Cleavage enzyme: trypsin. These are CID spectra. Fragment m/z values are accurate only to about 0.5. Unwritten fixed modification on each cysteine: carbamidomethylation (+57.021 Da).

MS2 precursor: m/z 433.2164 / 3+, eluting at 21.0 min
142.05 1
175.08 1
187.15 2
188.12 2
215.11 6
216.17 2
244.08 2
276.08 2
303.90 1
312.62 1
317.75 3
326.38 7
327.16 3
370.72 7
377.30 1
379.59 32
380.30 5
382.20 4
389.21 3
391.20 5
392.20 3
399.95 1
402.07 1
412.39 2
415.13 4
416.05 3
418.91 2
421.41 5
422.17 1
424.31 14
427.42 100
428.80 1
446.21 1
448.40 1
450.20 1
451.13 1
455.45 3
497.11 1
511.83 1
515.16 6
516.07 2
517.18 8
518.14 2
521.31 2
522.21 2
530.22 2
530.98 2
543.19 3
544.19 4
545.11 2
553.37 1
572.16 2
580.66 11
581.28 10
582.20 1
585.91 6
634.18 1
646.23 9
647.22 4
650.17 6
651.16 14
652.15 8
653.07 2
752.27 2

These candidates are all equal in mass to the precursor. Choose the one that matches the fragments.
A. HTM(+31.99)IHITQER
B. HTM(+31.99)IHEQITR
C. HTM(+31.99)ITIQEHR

HTM(+31.99)IHEQITR, candidate B. Per candidate, the matched b and y ions number 12 for A, 16 for B and 9 for C.

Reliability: 90%
Peaks accounted for: {"y2": 276.08, "y3": 389.21, "b6++": 391.20, "p-H2O+++": 427.42, "b4": 515.16, "b4 13C": 516.07, "y4": 517.18, "y4 13C": 518.14, "y8++": 530.22, "y9++": 580.66, "y5": 646.23, "y5 13C": 647.22}